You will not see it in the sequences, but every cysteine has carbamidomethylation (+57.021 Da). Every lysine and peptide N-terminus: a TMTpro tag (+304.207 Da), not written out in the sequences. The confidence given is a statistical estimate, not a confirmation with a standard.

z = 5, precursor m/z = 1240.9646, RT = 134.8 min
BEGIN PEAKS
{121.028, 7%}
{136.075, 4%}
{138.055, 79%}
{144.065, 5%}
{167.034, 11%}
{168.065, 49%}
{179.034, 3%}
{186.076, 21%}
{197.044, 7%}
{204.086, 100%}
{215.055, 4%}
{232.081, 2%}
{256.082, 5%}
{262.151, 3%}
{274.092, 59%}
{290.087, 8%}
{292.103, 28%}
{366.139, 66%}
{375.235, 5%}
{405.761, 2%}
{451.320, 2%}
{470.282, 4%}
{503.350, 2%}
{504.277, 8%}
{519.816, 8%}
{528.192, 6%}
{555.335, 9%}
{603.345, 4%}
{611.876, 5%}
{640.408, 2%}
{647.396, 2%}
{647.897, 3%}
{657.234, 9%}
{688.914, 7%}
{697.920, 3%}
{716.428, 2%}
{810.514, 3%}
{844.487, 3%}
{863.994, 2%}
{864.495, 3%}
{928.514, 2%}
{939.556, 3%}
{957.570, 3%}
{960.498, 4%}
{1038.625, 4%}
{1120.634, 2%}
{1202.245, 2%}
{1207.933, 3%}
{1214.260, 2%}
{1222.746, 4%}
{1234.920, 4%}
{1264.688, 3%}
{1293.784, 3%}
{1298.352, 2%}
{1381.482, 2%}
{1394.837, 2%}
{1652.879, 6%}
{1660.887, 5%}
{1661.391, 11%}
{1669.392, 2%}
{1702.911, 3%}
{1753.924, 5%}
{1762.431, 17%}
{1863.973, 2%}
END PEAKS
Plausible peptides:
1. VVHAVEVALATFNAESNGSYLQLVEISR with an N-glycan of about 2880 Da, composition not settled (90%)
Measured neutral mass: 6199.787 Da
Peak identities: {"imm(Y)": 136.075, "HexNAc fragment oxonium": 138.055, "HexNAc fragment oxonium": 144.065, "HexNAc-2H2O oxonium": 168.065, "HexNAc-H2O oxonium": 186.076, "HexNAc oxonium": 204.086, "y2": 262.151, "HexHexNAc oxonium": 366.139, "y3": 375.235, "b5 2+": 405.761, "b6 2+": 470.282, "b2": 503.350, "y4": 504.277, "b7 2+": 519.816, "Hex2HexNAc oxonium": 528.192, "b8 2+": 555.335, "y5": 603.345, "b9 2+": 611.876, "b3": 640.408, "b10 2+": 647.396, "b10 2+ isotope": 647.897, "b11-H2O 2+": 688.914, "b11 2+": 697.920, "y6": 716.428, "b5": 810.514, "y7": 844.487, "b14 2+": 863.994, "b14 2+ isotope": 864.495, "b15 2+": 928.514, "b6": 939.556, "y8": 957.570, "b7": 1038.625, "y9": 1120.634, "b9": 1222.746, "y11": 1264.688, "b10": 1293.784, "b11": 1394.837, "Y0 2+": 1660.887, "Y0 2+ isotope": 1661.391, "Y1 2+": 1762.431, "Y2 2+": 1863.973}

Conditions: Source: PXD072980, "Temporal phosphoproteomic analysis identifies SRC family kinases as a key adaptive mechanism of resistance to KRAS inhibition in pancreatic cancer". Sample from Homo sapiens. Recorded for this sample: strain: Panc 04.03; material: pancreatic cancer cells. Proteins were cut into peptides with trypsin. Run on Orbitrap Exploris 480, fragmented with HCD.